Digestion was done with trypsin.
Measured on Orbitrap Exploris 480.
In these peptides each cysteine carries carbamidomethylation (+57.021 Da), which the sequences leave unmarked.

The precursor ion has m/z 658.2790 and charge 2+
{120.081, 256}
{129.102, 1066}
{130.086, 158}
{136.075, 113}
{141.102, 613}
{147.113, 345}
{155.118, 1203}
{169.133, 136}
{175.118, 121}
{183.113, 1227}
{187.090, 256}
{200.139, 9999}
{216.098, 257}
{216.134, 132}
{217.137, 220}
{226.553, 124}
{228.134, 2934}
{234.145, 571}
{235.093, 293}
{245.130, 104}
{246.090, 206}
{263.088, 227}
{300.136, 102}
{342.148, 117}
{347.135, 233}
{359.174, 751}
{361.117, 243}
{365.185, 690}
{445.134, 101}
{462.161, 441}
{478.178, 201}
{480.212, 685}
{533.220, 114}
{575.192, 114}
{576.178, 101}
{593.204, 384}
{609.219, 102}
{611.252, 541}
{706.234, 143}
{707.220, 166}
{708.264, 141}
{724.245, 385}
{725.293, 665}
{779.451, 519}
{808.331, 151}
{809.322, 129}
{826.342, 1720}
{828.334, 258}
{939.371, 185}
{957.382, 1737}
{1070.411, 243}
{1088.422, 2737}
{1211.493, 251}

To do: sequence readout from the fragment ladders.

The uncharged mass of the precursor at m/z 658.2790 (2+) is 1314.543 Da.

y ions: C-terminus first, starting mass water plus a proton (19.018):
y1 147.113: +128.095 = K
y2 234.145: +87.032 = S
y3 365.185: +131.040 = M
y4 480.212: +115.027 = D
y5 611.252: +131.040 = M
y6 725.293: +114.041 = N
y7 826.342: +101.049 = T
y8 957.382: +131.040 = M
y9 1088.422: +131.040 = M
From the last y ion to the intact peptide (MH+): 227.13 = a gap that fits A + R, or L/I + N, or Q + V (order open)

b ladder as read from the N-terminus, with a proton (1.007) as the base:
b2 228.134: +227.127 = a gap that fits A + R, or L/I + N, or Q + V (order open)
b3 359.174: +131.040 = M

Putting the steps together: [227.127 Da]MMTNMDMSK. This is not a full sequence.

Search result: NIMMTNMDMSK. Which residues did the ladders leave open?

- NI: calculated 227.127, observed 227.127
Whole peptide: calculated 1314.544 Da, measured 1314.543.

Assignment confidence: 99%
Peak assignments: 129.102: y1-H2O; 130.086: y1-NH3; 147.113: y1; 200.139: a2; 216.098: TN internal; 216.134: y2-H2O; 217.137: IM-CO internal; 228.134: b2; 234.145: y2; 235.093: MM-CO internal; 245.130: IM internal; 246.090: NM internal; 263.088: MM internal; 342.148: b3-NH3; 347.135: MTN internal; 359.174: b3; 361.117: NMD internal; 365.185: y3; 478.178: MMTN internal; 480.212: y4; 611.252: y5; 708.264: y6-NH3; 725.293: y6; 808.331: y7-H2O; 809.322: y7-NH3; 826.342: y7; 939.371: y8-H2O; 957.382: y8; 1070.411: y9-H2O; 1088.422: y9